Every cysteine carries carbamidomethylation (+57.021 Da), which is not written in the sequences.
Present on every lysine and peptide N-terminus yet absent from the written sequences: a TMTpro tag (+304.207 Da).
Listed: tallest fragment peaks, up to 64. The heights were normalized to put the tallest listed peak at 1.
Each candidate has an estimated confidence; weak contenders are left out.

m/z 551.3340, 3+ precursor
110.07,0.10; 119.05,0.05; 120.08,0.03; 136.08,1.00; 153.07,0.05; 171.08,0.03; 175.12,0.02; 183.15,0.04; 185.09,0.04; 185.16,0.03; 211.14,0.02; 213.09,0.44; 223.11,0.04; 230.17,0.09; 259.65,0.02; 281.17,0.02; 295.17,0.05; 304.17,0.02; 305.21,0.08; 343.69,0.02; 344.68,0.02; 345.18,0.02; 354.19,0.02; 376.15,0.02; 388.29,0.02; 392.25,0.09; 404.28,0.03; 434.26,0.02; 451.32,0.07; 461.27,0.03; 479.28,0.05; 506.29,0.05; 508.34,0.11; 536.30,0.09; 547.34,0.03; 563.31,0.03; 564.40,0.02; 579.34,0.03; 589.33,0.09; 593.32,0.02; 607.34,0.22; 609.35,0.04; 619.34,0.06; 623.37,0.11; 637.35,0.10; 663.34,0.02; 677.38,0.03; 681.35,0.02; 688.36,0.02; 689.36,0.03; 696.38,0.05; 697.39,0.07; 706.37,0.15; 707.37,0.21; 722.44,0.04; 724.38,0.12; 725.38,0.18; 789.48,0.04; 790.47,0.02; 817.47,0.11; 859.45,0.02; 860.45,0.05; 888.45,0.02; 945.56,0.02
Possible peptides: {"SNTPILVDGK": "high, 99%"}
Formula: C61[13C]14H128N14[15N]4O22
Matched intensity: 22%
Backbone bonds with an ion: 8 of 9
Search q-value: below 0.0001
Neutral mass: 1650.980 Da
Residues whose order the peaks leave open: P4-I5
Marked peaks:
451.32 y1
508.34 y2
623.37 y3
722.44 y4
392.25 b1
506.29 b2
607.34 b3
817.47 b5
589.33 b3-H2O
579.34 a3
789.48 a5
305.21 cleaved tag

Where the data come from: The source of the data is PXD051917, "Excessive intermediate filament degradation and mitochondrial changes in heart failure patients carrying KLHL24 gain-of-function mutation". The sample comes from Homo sapiens. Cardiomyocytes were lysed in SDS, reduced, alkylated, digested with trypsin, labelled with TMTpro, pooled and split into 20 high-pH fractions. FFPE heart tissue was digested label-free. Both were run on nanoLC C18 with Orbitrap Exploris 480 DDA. The digesting enzyme was trypsin. Fragmentation by HCD; spectra measured on Orbitrap Exploris 480.